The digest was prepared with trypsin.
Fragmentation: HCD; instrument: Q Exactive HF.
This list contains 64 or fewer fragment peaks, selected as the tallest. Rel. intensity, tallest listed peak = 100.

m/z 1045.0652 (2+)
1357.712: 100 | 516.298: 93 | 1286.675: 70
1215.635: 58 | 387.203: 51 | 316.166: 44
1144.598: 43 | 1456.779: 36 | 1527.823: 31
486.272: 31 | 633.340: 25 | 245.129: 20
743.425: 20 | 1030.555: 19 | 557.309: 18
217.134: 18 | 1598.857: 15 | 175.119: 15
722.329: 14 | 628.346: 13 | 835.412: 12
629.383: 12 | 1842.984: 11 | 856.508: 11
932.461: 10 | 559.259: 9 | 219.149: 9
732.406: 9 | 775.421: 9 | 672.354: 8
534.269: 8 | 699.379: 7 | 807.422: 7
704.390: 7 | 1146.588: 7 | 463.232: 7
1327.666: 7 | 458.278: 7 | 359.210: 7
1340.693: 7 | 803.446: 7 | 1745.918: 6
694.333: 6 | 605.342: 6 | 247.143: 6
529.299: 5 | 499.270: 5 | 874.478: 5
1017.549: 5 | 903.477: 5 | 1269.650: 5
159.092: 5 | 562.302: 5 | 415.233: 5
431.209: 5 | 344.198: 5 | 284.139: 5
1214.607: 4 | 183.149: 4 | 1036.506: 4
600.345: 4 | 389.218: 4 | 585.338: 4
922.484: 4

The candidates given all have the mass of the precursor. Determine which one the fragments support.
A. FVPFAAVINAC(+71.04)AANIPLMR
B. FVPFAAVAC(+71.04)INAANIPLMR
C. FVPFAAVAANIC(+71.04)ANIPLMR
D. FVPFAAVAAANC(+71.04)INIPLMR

D, which is FVPFAAVAAANC(+71.04)INIPLMR. In terms of matched b and y ions, the counts are 16 for A, 17 for B, 19 for C and 22 for D.

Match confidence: probable
Peak annotations: y12 1357.71; y4 516.30; y11 1286.68; y10 1215.64; internal-PFAA 387.20; internal-PFA 316.17; y9 1144.60; y13 1456.78; y14 1527.82; internal-PFAAV 486.27; b6 633.34; internal-PF 245.13; y6 743.43; y8 1030.56; internal-PFAAVA 557.31; internal-PF-CO 217.13; y15 1598.86; y1 175.12; y5 629.38; y17 1842.98; y7 856.51; a2 219.15; b7 732.41; y12-NH3 1340.69; b8 803.45; y16 1745.92; a6 605.34; b2 247.14; y4-NH3 499.27; b9 874.48; y11-NH3 1269.65; b5 562.30; internal-VPFA 415.23; b3 344.20; internal-FAAV 389.22